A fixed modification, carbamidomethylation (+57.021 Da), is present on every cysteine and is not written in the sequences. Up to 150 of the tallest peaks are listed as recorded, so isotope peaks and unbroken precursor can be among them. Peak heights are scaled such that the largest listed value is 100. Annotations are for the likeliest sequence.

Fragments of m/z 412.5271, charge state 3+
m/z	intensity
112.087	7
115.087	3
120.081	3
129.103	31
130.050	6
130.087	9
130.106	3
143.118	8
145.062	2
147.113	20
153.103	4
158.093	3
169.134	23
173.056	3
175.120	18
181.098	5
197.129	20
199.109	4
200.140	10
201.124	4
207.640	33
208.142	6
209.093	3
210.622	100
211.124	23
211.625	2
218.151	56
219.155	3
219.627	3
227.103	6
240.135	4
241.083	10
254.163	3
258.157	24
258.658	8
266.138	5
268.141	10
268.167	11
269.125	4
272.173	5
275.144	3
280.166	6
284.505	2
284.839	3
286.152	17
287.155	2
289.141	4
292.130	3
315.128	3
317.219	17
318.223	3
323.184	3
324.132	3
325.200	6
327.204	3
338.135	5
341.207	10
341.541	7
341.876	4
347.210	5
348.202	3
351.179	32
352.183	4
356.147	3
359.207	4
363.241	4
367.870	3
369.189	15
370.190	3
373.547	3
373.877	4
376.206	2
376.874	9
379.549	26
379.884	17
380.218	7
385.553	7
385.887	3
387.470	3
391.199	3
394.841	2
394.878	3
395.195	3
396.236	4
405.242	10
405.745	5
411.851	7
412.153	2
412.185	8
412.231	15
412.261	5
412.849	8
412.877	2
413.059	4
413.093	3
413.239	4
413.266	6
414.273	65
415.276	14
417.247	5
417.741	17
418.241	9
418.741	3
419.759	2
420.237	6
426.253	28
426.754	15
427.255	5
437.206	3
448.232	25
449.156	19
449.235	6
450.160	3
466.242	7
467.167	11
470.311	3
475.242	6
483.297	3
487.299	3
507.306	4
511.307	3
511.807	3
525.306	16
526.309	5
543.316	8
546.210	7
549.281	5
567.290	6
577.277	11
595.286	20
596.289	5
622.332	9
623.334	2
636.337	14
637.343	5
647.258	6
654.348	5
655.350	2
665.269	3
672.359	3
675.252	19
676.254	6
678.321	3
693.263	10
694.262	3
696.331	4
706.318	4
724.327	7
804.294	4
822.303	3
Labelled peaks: 112.087: R-NH3 immonium, 129.103: y(1)-H2O, 130.087: y(1)-NH3, 130.106: y(1)-H2O isotope, 147.113: y(1), 200.140: y(2)-H2O, 201.124: y(2)-NH3, 207.640: y(4)^2, 208.142: y(4)^2 isotope, 218.151: y(2), 219.155: y(2) isotope, 258.157: a(2), 268.141: b(2)-H2O, 268.167: internal-PVA, 269.125: b(2)-NH3, 286.152: b(2), 287.155: b(2) isotope, 317.219: y(3), 318.223: y(3) isotope, 338.135: internal-PEE-H2O, 356.147: internal-PEE, 369.189: b(3)-H3PO4, 370.190: b(3)-H3PO4 isotope, 376.206: y(7)-H2O^2, 414.273: y(4), 415.276: y(4) isotope, 449.156: b(3)-H2O, 450.160: b(3)-H2O isotope, 466.242: b(4)-H3PO4, 467.167: b(3), 525.306: y(5)-H2O, 526.309: y(5)-H2O isotope, 543.316: y(5), 546.210: b(4)-H2O, 595.286: b(5)-H3PO4, 596.289: b(5)-H3PO4 isotope, 654.348: y(6)-H2O, 655.350: y(6)-H2O isotope, 665.269: a(5), 672.359: y(6), 675.252: b(5)-H2O, 676.254: b(5)-H2O isotope, 693.263: b(5), 694.262: b(5) isotope, 724.327: b(6)-H3PO4, 804.294: b(6)-H2O, 822.303: b(6)
Ranking:
- ERT(ph)PEEPVAK, 99%
Calculated monoisotopic mass: 1234.5595 Da
Bond coverage: 8 of 9
Observed mass: 1234.559 Da
Residues whose order the peaks leave open: E1-R2

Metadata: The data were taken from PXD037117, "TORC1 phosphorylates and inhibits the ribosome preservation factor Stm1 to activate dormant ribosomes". The study covers Saccharomyces cerevisiae and Homo sapiens. The sample: extract: phosphopeptides (Fe(III)-IMAC enrichment). MS/MS acquired on Orbitrap Fusion Lumos.